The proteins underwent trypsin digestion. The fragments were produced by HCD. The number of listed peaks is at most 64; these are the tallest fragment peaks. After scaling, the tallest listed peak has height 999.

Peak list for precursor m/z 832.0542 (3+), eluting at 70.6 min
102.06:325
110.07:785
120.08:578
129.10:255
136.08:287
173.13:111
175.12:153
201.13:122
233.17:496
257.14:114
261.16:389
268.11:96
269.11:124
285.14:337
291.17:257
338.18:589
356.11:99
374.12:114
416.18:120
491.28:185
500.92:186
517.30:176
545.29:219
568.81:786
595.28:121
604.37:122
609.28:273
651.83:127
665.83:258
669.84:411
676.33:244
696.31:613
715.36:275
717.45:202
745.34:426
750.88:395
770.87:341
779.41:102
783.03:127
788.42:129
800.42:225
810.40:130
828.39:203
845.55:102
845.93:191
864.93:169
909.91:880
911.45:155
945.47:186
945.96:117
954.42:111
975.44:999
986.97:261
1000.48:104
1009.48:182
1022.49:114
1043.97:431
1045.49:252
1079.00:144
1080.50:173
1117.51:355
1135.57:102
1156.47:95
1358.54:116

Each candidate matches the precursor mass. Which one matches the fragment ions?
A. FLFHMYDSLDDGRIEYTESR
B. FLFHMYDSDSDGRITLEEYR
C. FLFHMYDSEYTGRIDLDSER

Candidate B: FLFHMYDSDSDGRITLEEYR. Counting the matched b and y ions gives 11 for A, 17 for B and 11 for C.

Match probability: 99%
Peak labels: [(102.06, "Imm-E"), (110.07, "Imm-H"), (120.08, "Imm-F"), (136.08, "Imm-Y"), (175.12, "y1"), (233.17, "a2"), (257.14, "internal-FH-CO"), (261.16, "b2"), (269.11, "internal-HM"), (285.14, "internal-FH"), (338.18, "y2"), (416.18, "internal-FHM"), (517.30, "a4"), (545.29, "b4"), (568.81, "y9 2+"), (669.84, "y11 2+"), (676.33, "b5"), (696.31, "y17 3+"), (745.34, "y18 3+"), (770.87, "y13 2+"), (783.03, "y19 3+"), (810.40, "y6"), (828.39, "y14 2+"), (909.91, "y15 2+"), (954.42, "b7"), (975.44, "y16 2+"), (1043.97, "y17 2+"), (1079.00, "b18 2+"), (1117.51, "y18 2+"), (1358.54, "b11")]